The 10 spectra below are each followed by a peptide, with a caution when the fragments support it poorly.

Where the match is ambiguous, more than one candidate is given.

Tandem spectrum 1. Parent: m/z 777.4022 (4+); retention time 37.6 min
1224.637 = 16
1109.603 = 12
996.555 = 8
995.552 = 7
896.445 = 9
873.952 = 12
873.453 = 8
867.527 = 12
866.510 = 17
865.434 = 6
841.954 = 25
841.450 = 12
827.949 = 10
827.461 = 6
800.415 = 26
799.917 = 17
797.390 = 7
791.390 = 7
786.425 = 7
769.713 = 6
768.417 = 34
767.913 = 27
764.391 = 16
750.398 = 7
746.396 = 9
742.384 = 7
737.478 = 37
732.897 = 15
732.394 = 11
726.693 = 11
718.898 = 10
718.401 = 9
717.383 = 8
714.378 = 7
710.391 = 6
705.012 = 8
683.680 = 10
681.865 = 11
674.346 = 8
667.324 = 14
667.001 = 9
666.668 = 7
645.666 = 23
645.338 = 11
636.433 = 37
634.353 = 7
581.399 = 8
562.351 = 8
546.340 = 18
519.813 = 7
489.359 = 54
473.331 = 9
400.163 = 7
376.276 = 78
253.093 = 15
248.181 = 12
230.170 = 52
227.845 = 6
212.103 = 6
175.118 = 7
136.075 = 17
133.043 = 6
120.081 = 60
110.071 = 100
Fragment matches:
376.276 y1
489.359 y2
636.433 y3
737.478 y4
866.510 y5
995.552 y6
1109.603 y7
1224.637 y8
519.813 b7^2+
764.391 b11^2+
799.917 b12^2+
873.453 b13^2+
666.668 b15^3+
581.399 b3-NH3
634.353 b9-NH3^2+
714.378 b10-NH3^2+
791.390 b12-NH3^2+
253.093 HD internal
400.163 FHD internal
110.071 H immonium
120.081 F immonium
133.043 C(cam) immonium
230.170 cleaved tag
667.001 b15^3+ isotope
800.415 b12^2+ isotope
873.952 b13^2+ isotope
996.555 y6 isotope
Proposed peptide: [+229.1629]-LVRPEVDVM[+15.9949]C[+57.0215]T[-18.0106]AFHDNEETFLK[+229.1629] (favoured); else [+229.1629]-LVRPE[-18.0106]VDVM[+15.9949]C[+57.0215]TAFHDNEETFLK[+229.1629] (outside chance)
The doubt is over which residue is modified.

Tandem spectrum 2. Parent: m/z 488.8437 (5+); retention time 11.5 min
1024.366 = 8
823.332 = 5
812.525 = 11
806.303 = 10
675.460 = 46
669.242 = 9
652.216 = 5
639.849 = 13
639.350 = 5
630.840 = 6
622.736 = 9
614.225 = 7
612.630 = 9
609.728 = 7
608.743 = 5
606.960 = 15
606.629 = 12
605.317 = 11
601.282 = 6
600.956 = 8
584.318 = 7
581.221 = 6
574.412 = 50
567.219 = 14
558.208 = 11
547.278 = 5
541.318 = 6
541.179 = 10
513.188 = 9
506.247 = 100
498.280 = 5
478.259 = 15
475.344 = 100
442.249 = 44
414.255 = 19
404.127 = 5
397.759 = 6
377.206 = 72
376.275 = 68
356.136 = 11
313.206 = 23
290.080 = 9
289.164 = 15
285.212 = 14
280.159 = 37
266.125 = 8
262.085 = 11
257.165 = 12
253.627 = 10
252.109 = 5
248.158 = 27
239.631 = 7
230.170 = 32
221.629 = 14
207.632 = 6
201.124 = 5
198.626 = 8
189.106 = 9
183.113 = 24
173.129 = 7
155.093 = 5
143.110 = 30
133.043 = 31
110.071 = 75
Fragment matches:
376.275 y1
475.344 y2
574.412 y3
675.460 y4
812.525 y5
478.259 y9^3+
612.630 y12^3+
377.206 b1
506.247 b2
605.317 b3
397.759 y5-H2O^2+
639.350 y8-H2O^2+
639.849 y8-NH3^2+
442.249 b2-CH4SO
541.318 b3-CH4SO
173.129 TV-CO internal
183.113 TV-H2O internal
201.124 TV internal
252.109 NH internal
262.085 C[+57.0215]E-CO internal
266.125 HQ internal
290.080 C[+57.0215]E internal
356.136 HW[+31.9898] internal
541.179 C[+57.0215]ENH internal
110.071 H immonium
133.043 C(cam) immonium
230.170 cleaved tag
Proposed peptide: [+229.1629]-M[+15.9949]EVC[+57.0215]ENHQHW[+31.9898]HTVVK[+229.1629] (probable)
Matched intensity: 66% | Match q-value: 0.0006 | Source protein: Amyloid beta precursor like protein 2 (APLP2, Q06481) | Protein positions: 157-171 | Stretches of unproven order: C4-N6, H7-W10

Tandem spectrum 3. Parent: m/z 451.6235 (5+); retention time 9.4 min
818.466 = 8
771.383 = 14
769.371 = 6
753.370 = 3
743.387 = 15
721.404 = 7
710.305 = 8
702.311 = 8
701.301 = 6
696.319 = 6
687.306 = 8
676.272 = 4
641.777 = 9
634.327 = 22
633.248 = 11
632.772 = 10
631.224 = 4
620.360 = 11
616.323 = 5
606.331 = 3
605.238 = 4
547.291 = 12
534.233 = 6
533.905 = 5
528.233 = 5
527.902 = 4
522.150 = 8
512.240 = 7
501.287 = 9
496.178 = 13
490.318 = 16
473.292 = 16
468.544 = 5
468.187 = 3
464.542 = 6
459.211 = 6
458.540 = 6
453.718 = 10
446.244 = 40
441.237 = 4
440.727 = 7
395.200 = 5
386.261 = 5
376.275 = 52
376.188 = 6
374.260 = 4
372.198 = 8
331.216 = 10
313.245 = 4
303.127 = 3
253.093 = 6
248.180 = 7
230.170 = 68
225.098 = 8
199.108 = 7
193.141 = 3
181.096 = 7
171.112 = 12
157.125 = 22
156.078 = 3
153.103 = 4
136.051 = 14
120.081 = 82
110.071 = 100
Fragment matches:
376.275 y1
490.318 y2
616.323 y8^2+
331.216 b1
446.244 b2
547.291 b3
634.327 b4
771.383 b5
512.240 b7^2+
702.311 b10^2+
468.544 b10^3+
473.292 y2-NH3
620.360 y3-NH3
721.404 y4-NH3
753.370 b5-H2O
606.331 a4
743.387 a5
225.098 SH internal
253.093 HD internal
496.178 HDQD internal
110.071 H immonium
120.081 F immonium
230.170 cleaved tag
Proposed peptide: [+229.1629]-TDTSHHDQDHP[+15.9949]TFNK[+229.1629] (outside chance); else [+229.1629]-TDTSHH[+15.9949]DQDHPTFNK[+229.1629] (outside chance); else [+229.1629]-TDTSHHDQDH[+15.9949]PTFNK[+229.1629] (outside chance)
The doubt is over which residue is modified.

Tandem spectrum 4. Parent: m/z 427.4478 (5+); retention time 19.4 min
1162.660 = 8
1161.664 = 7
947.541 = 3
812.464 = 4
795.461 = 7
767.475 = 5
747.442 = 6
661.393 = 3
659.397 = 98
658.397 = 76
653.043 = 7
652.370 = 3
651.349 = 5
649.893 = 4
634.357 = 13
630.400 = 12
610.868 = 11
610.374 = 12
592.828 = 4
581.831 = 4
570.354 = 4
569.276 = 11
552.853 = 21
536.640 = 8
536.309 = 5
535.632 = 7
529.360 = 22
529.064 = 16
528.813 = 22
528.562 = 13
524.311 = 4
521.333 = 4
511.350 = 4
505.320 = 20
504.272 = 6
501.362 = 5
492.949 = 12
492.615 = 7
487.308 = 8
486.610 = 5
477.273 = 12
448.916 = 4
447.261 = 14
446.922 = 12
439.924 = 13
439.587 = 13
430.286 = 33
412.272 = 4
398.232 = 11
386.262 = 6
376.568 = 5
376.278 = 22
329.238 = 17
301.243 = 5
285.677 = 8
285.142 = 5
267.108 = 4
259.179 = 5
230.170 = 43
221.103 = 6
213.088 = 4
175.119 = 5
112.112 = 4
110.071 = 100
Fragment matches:
376.278 y1
505.320 y2
634.357 y3
747.442 y4
552.853 y5^2+
446.922 y7^3+
492.615 y8^3+
535.632 y9^3+
329.238 b1
430.286 b2
529.360 b3
658.397 b4
795.461 b5
398.232 b5^2+
487.308 y2-H2O
412.272 b2-H2O
511.350 b3-H2O
301.243 a1
501.362 a3
630.400 a4
267.108 EH internal
110.071 H immonium
230.170 cleaved tag
447.261 y7^3+ isotope
492.949 y8^3+ isotope
Proposed peptide: [+229.1629]-VTVEHPDK[+229.1629]LEEK[+229.1629] and a sodium ion in place of a proton (+21.982 Da), position not fixed by the fragments (probable)
Source protein: Maltose/maltodextrin-binding periplasmic protein (malE, P0AEX9) | Protein positions: 61-72

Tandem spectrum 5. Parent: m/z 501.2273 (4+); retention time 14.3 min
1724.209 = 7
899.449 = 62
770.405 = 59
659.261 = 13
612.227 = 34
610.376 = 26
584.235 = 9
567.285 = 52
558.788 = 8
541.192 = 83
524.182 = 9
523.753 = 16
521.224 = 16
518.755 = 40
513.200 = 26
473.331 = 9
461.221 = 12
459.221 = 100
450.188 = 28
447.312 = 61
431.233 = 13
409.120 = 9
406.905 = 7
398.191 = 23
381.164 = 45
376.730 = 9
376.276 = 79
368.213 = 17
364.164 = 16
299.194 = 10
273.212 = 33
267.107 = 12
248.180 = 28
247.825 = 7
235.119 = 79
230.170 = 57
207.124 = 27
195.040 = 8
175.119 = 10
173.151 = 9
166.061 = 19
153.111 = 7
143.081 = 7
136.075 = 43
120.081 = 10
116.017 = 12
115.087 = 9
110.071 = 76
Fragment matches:
376.276 y1
447.312 y2
610.376 y3
770.405 y4
899.449 y5
518.755 y6^2+
567.285 y7^2+
381.164 b1
541.192 b2
612.227 b3
513.200 a2
584.235 a3
115.087 AA-CO internal
143.081 AA internal
207.124 PH-CO internal
235.119 PH internal
267.107 HE internal
524.182 EC[+57.0215]YA internal
110.071 H immonium
136.075 Y immonium
230.170 cleaved tag
Proposed peptide: [+229.1629]-C[+47.9847]C[+57.0215]AAADPHEC[+57.0215]YAK[+229.1629] (probable)
Matched intensity: 66% | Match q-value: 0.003 | Source protein: Albumin (ALB, P02768) | Protein positions: 384-396 | Stretches of unproven order: A4-D6

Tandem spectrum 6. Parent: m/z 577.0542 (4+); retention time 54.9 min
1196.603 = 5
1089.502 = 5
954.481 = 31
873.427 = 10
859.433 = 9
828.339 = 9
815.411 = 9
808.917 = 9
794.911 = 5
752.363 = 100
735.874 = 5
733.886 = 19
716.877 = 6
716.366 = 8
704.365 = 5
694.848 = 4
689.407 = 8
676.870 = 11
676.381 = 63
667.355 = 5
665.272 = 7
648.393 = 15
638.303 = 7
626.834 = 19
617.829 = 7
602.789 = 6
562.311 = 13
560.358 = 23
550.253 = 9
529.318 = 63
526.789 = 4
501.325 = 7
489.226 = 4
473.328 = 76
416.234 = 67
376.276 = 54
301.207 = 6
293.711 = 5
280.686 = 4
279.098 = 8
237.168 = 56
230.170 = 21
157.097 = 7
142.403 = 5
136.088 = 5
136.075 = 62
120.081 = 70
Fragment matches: nothing assigned
Proposed peptide: not identified

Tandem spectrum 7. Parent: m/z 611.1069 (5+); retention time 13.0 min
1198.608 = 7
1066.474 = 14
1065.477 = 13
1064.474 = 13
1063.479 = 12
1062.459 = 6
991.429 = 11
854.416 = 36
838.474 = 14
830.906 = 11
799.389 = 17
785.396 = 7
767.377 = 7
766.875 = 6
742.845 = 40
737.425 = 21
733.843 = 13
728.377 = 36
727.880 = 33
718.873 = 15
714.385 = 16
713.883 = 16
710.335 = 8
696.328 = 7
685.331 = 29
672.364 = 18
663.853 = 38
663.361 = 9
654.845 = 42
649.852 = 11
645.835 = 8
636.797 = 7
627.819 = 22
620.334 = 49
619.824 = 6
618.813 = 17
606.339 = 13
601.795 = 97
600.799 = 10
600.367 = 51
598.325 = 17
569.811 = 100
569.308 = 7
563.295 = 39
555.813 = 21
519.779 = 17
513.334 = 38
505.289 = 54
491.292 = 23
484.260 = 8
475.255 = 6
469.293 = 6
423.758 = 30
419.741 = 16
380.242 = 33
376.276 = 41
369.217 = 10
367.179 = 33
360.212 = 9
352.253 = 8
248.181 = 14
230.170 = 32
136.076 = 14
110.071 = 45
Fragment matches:
376.276 y1
513.334 y2
600.367 y3
737.425 y4
369.217 y4^2+
838.474 y5
419.741 y5^2+
484.260 y6^2+
519.779 y7^2+
563.295 y8^2+
627.819 y9^2+
685.331 y10^2+
742.845 y11^2+
799.389 y12^2+
380.242 b3^2+
423.758 b4^2+
505.289 b5^2+
569.811 b6^2+
620.334 b7^2+
663.853 b8^2+
727.880 b9^2+
360.212 y4-H2O^2+
475.255 y6-H2O^2+
618.813 y9-H2O^2+
733.843 y11-H2O^2+
854.416 y13-H2O^2+
654.845 b8-H2O^2+
718.873 b9-H2O^2+
110.071 H immonium
136.076 Y immonium
230.170 cleaved tag
728.377 b9^2+ isotope
Proposed peptide: [+229.1629]-GK[+229.1629]DSYETSQLDDQ[+0.9840]SAETHSHK[+229.1629] (secure)
Matched intensity: 67% | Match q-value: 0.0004 | Source protein: Osteopontin (SPP1, P10451) | Protein positions: 221-241 | Stretches of unproven order: G1-D3

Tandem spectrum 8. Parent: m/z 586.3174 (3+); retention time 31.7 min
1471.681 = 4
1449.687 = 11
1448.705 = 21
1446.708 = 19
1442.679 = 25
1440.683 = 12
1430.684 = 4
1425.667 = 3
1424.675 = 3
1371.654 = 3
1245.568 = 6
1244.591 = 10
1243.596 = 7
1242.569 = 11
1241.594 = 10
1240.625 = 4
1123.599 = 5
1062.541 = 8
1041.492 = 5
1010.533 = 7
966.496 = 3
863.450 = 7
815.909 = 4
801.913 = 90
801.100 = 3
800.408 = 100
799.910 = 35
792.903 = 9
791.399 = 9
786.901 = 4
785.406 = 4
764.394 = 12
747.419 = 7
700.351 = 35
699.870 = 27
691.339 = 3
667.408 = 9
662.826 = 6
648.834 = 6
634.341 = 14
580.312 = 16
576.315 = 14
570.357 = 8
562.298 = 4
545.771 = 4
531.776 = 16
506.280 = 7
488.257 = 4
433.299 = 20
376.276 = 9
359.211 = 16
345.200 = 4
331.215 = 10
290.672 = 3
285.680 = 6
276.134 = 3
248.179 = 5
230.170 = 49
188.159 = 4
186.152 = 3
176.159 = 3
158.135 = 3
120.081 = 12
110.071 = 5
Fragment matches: nothing assigned
Proposed peptide: none found

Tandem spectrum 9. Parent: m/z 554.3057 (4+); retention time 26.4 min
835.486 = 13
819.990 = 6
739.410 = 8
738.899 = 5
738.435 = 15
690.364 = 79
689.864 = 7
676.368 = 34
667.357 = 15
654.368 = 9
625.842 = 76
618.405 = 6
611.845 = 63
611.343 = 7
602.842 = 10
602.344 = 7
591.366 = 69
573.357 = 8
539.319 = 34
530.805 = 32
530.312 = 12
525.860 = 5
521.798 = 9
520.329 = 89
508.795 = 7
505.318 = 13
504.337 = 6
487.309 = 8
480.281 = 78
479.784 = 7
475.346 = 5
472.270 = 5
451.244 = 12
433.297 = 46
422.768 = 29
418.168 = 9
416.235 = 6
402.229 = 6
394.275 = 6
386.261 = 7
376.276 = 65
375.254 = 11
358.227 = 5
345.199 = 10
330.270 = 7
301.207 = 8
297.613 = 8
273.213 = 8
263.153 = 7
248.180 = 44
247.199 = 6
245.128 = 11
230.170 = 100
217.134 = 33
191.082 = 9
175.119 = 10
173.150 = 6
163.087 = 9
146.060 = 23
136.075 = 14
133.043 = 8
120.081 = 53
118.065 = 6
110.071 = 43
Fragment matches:
376.276 y1
433.297 y2
520.329 y3
591.366 y4
738.435 y5
835.486 y6
422.768 b4^2+
480.281 b5^2+
530.805 b6^2+
625.842 b7^2+
690.364 b8^2+
573.357 y4-H2O
521.798 b6-H2O^2+
217.134 PF-CO internal
245.128 PF internal
120.081 F immonium
230.170 cleaved tag
Proposed peptide: [+229.1629]-K[+229.1629]AADDTW[+3.9949]EPFASGK[+229.1629] (probable)
Matched intensity: 59% | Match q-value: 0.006 | Source protein: Transthyretin (TTR, P02766) | Protein positions: 55-68 | Stretches of unproven order: K1-D4

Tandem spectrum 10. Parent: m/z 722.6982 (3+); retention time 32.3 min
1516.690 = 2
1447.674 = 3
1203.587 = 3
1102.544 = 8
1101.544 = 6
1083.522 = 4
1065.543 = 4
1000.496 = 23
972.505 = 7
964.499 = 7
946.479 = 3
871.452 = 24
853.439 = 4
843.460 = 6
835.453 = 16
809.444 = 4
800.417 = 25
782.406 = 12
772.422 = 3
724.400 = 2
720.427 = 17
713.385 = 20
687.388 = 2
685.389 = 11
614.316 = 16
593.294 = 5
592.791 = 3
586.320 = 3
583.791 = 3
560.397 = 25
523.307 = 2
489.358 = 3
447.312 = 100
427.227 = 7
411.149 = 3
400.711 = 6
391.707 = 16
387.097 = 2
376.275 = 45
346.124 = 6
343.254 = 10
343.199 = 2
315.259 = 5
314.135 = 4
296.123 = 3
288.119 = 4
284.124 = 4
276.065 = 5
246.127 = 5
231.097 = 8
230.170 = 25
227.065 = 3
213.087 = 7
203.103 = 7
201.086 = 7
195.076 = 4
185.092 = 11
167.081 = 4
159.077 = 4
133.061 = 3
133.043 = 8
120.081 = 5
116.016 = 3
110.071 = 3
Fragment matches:
376.275 y1
447.312 y2
560.397 y3
720.427 y4
835.453 y5
964.499 y6
1065.543 y7
343.254 b1
614.316 b3
713.385 b4
800.417 b5
871.452 b6
1000.496 b7
1101.544 b8
946.479 y6-H2O
782.406 b5-H2O
853.439 b6-H2O
315.259 a1
586.320 a3
685.389 a4
772.422 a5
843.460 a6
972.505 a7
159.077 SA internal
185.092 TT-H2O internal
201.086 AE internal
203.103 TT internal
213.087 ET-H2O internal
231.097 ET internal
276.065 DC[+57.0215] internal
288.119 SAE internal
346.124 TED internal
133.043 C(cam) immonium
230.170 cleaved tag
Proposed peptide: [+229.1629]-IE[-18.0106]C[+57.0215]VSAETTEDC[+57.0215]IAK[+229.1629] (probable)
Matched intensity: 80% | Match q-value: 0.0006 | Source protein: Serotransferrin (TF, P02787) | Protein positions: 385-399 | Stretches of unproven order: E2-C3

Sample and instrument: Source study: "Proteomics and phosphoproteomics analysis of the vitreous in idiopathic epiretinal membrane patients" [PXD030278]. The sample analysed here came from Homo sapiens. The sample: material: vitreous humor. Enzyme: trypsin. The spectra come from Orbitrap Exploris 480, and fragmentation was by HCD.